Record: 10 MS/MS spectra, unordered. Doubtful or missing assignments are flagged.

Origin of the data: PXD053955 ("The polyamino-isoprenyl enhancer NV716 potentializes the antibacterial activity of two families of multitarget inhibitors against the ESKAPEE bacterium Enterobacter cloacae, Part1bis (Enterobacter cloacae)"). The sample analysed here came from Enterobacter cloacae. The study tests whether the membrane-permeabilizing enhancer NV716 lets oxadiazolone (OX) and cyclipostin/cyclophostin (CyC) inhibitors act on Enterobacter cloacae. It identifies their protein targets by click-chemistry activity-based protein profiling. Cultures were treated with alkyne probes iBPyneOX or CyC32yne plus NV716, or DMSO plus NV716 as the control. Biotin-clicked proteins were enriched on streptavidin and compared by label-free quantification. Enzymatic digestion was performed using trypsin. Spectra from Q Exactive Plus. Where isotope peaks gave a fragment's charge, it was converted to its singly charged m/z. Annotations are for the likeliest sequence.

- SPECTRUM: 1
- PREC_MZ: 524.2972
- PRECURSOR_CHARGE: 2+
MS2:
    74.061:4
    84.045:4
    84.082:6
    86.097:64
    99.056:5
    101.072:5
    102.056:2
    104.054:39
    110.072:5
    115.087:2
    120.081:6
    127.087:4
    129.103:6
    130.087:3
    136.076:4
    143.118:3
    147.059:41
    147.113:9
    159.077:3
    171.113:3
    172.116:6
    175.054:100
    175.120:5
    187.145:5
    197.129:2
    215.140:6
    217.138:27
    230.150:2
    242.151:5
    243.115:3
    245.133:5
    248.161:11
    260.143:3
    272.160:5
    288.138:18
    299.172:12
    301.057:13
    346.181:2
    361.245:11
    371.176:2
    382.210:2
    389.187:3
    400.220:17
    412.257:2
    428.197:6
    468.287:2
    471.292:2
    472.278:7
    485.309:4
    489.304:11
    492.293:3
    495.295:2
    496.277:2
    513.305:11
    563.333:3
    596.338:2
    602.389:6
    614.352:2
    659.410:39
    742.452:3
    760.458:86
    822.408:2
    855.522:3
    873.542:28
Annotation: 147.113 y1, 248.161 y2, 361.245 y3, 489.304 y4, 602.389 y5, 659.410 y6, 760.458 y7, 873.542 y8, 175.054 b1, 288.138 b2, 389.187 b3, 129.103 y1-H2O, 130.087 y1-NH3, 230.150 y2-H2O, 471.292 y4-H2O, 472.278 y4-NH3, 742.452 y7-H2O, 371.176 b3-H2O, 428.197 b4-H2O, 147.059 a1, 260.143 a2, 143.118 int(GI-CO), 159.077 int(TG), 171.113 int(GI), 187.145 int(IT-CO), 197.129 int(IT-H2O), 215.140 int(IT), 242.151 int(IQ), 272.160 int(ITG), 299.172 int(GIQ), 400.220 int(TGIQ), 412.257 int(GIQI), 74.061 immonium T, 84.045 immonium Q-NH3, 84.082 immonium K-NH3, 86.097 immonium L/I, 101.072 immonium Q, 104.054 immonium M
Matches:
- [Carbamyl]-MITGIQITK | 90%

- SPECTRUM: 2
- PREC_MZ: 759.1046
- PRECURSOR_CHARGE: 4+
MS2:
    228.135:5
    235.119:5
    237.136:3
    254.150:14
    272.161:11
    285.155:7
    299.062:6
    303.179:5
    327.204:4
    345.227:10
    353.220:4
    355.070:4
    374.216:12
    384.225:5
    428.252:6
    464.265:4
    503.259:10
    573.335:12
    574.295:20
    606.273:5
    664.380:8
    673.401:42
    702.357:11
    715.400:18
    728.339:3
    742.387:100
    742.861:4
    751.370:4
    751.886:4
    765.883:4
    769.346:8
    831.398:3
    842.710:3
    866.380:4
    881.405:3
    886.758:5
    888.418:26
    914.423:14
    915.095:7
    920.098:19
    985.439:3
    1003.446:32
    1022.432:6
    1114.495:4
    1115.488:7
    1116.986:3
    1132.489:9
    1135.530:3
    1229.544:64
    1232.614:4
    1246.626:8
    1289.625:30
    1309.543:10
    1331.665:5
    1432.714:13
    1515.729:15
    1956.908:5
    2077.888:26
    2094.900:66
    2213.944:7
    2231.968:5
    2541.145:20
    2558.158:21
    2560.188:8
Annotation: 303.179 y2, 374.216 y3, 503.259 y4, 574.295 y5, 702.357 y6, 831.398 y7, 888.418 y8, 1003.446 y9, 1132.489 y10, 1229.544 y11, 272.161 b3, 751.886 b15^2, 985.439 y9-H2O, 606.273 y11-H2O^2, 254.150 b3-H2O, 353.220 b4-H2O, 327.204 int(VNL), 428.252 int(ITVN), 464.265 int(NLVH)
Matches:
- GITVNLVHPGPTNSDM[Carbamidomethyl]NPEDGEQAEAQR | 30%

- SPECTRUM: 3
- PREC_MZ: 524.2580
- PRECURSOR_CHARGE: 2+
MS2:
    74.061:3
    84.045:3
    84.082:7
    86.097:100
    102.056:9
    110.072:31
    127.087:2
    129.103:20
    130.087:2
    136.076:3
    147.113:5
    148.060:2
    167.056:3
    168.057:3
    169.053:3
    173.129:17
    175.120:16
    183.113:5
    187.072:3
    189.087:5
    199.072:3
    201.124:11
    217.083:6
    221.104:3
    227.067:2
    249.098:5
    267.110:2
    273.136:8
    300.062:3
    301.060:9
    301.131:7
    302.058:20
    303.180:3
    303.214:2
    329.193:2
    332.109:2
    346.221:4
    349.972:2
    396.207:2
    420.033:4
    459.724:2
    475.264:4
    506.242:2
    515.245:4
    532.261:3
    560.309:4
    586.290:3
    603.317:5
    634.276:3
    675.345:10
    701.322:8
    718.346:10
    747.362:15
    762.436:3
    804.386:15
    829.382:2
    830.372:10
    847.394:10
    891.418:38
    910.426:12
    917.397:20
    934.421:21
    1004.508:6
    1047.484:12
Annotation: 175.120 y1, 346.221 y2, 475.264 y3, 603.317 y4, 718.346 y5, 847.394 y6, 934.421 y7, 201.124 b2, 329.193 y2-NH3, 586.290 y4-NH3, 701.322 y5-NH3, 829.382 y6-H2O, 830.372 y6-NH3, 917.397 y7-NH3, 183.113 b2-H2O, 173.129 a2, 189.087 int(SE-CO), 199.072 int(SE-H2O), 217.083 int(SE), 332.109 int(SED), 84.045 immonium E-H2O, 86.097 immonium L/I, 102.056 immonium E
Matches:
- ISEDQEK[Carbamyl]R | 90%

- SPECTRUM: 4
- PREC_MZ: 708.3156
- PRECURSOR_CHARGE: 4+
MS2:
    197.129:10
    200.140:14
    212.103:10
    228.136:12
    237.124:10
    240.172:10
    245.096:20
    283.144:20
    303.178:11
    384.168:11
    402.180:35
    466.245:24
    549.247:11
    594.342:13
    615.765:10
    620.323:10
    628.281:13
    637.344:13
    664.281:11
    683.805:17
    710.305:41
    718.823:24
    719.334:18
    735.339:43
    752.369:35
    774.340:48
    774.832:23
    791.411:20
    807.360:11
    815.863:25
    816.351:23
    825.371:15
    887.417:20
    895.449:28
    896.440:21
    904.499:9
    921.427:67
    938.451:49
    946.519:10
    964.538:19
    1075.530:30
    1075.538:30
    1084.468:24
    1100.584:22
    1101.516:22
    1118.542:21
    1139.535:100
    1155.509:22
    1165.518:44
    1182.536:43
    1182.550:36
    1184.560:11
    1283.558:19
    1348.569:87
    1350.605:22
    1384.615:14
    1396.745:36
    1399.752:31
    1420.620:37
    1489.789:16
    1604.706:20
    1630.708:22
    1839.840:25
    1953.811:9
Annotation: 303.178 y2, 466.245 y3, 637.344 y4, 752.369 y5, 938.451 y6, 1182.536 y8, 1283.558 y21^2, 402.180 b3, 549.247 b4, 664.281 b5, 1348.569 b12, 710.305 b13^2, 774.340 b14^2, 620.323 y4-NH3, 735.339 y5-NH3, 921.427 y6-NH3, 1118.542 y8-CH4SO, 1165.518 y8-NH3, 384.168 b3-H2O, 1630.708 b15-H2O, 815.863 b15-H2O^2, 816.351 b15-NH3^2, 237.124 a2, 245.096 int(PM[Oxidation])
Matches:
- YTHFDAGTHGFNAQTPM[Oxidation]WDK[Carbamyl]YQR | 90%

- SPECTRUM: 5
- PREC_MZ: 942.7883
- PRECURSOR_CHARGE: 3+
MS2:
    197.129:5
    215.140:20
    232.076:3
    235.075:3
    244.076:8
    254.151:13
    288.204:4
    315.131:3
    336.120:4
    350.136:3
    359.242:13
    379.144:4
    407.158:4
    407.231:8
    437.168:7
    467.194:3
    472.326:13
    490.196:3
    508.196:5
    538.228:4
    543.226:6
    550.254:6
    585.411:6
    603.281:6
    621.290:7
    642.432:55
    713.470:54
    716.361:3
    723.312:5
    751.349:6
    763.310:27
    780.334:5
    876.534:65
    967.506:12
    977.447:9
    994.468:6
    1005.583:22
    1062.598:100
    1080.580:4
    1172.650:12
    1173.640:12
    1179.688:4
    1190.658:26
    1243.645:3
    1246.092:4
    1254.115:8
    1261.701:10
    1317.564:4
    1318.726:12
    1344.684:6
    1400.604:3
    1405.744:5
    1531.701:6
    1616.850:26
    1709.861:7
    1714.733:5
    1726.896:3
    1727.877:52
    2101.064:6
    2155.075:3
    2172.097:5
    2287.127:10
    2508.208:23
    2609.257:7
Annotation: none made
Matches: none found

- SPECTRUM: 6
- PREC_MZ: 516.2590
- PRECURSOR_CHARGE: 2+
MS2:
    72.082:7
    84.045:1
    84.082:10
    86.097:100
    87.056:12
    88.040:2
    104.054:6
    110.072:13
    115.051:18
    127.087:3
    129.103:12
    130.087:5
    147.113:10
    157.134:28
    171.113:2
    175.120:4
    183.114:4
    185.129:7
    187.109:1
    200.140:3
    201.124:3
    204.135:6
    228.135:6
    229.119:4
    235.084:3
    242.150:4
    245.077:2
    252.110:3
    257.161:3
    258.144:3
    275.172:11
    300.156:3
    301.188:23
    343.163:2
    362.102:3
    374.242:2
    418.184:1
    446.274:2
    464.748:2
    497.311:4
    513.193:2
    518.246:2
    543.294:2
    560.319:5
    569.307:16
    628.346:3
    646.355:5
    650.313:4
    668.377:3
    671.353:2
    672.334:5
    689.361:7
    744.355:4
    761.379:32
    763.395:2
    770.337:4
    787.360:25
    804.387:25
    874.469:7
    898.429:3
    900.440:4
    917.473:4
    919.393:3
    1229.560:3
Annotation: 175.120 y1, 689.361 y5, 804.387 y6, 228.135 b2, 343.163 b3, 671.353 y5-H2O, 672.334 y5-NH3, 787.360 y6-NH3, 200.140 a2, 72.082 immonium V, 84.045 immonium E-H2O, 86.097 immonium L/I, 87.056 immonium N, 88.040 immonium D
Matches:
- INDK[Carbamyl]DVER | 20%
- NIAATGGNEGK | 10%
More than one sequence is compatible with the scan.

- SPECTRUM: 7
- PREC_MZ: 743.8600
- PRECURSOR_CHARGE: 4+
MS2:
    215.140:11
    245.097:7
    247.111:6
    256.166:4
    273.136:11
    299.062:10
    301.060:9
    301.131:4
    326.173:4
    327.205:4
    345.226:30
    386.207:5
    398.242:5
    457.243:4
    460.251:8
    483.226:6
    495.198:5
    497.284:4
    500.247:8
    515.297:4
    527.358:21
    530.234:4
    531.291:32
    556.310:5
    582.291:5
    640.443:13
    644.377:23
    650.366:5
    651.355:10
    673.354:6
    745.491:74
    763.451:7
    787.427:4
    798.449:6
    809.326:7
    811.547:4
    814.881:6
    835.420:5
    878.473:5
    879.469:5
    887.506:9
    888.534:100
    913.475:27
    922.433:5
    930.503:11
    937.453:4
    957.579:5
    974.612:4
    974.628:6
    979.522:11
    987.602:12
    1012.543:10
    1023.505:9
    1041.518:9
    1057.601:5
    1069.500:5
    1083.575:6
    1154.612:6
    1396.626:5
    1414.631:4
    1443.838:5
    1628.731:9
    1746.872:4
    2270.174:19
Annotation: 345.226 y3, 460.251 y4, 531.291 y5, 644.377 y6, 930.503 y8, 515.297 y9^2, 215.140 b2, 1628.731 b13, 814.881 b13^2, 798.449 y7-NH3, 913.475 y8-NH3, 457.243 y8-NH3^2, 1012.543 y9-NH3, 1083.575 y10-NH3, 326.173 b3-H2O, 386.207 int(VDK[Carbamyl]), 495.198 int(HNQD), 530.234 int(PM[Oxidation]AVD)
Matches:
- ITESEFLWQHNQDPM[Oxidation]AVDK[Carbamyl]LADGIR | 40%

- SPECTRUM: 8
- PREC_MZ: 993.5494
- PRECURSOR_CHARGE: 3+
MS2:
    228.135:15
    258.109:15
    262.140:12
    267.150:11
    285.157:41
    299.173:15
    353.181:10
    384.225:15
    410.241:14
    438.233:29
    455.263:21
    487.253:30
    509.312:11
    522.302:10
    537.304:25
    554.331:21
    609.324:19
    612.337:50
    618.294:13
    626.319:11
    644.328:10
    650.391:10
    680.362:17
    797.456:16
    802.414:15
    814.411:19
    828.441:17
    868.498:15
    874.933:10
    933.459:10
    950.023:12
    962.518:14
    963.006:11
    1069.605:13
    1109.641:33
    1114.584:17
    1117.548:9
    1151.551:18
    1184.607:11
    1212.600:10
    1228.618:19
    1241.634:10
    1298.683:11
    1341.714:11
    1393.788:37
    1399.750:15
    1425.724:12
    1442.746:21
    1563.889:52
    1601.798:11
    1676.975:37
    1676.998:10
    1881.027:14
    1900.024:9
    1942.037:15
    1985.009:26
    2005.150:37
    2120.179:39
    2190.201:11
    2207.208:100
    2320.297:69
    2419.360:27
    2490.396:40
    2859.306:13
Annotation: 262.140 y2, 285.157 b3, 384.225 b4, 455.263 b5, 554.331 b6, 868.498 b9, 2005.150 b22, 2207.208 y23-H2O, 438.233 b5-NH3, 537.304 b6-NH3, 650.391 b7-NH3, 228.135 int(GLG)
Matches:
- GNLVAVISNGTAVLGLGNIGALAGKPVMEGK[Carboxymethyl] | 20%
- GNLVAVISNGTAVLGLGNIGALAGK[Carboxymethyl]PVMEGK | 10%
The peaks do not settle the modification site.

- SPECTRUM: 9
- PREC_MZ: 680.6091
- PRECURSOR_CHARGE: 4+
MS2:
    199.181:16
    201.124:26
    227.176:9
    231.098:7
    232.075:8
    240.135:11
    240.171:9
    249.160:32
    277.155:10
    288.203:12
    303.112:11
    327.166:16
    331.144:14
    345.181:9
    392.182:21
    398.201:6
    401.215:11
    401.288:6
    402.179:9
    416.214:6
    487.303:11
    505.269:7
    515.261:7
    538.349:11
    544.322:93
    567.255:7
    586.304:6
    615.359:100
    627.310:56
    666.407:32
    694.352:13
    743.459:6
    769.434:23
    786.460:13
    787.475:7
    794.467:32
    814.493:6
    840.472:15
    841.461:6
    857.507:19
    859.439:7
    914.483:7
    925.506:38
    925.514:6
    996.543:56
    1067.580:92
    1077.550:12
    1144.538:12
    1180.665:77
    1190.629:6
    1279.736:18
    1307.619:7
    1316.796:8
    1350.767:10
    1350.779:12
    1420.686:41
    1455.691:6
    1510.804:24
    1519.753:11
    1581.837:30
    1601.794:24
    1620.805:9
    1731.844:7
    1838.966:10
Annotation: 288.203 y2, 487.303 y4, 544.322 y5, 615.359 y6, 786.460 y7, 277.155 b2, 392.182 b3, 505.269 b4, 1077.550 b9, 1190.629 b10, 1420.686 b12, 1519.753 b13, 1620.805 b14, 769.434 y7-NH3, 840.472 y8-NH3, 1731.844 b15-H2O, 249.160 a2, 327.166 int(DKT-H2O), 345.181 int(DKT)
Matches:
- IYDLLDKTDIDDVTELAK[Carbamyl]AGAQIR | 90%

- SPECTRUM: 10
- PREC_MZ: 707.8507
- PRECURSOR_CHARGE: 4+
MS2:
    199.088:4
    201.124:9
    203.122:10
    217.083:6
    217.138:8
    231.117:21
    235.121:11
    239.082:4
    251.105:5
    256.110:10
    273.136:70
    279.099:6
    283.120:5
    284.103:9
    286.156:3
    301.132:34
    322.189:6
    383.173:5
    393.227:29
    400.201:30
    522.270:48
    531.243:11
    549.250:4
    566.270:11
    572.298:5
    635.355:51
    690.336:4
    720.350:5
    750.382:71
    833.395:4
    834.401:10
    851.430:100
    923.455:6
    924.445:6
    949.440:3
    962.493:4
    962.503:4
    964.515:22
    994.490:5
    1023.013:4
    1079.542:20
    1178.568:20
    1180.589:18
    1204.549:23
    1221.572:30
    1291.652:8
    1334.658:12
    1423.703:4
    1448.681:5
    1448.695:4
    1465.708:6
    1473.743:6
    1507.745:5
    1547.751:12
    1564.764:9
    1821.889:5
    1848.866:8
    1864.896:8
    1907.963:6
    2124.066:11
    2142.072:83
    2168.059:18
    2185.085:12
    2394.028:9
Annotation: none made
Matches: no peptide assigned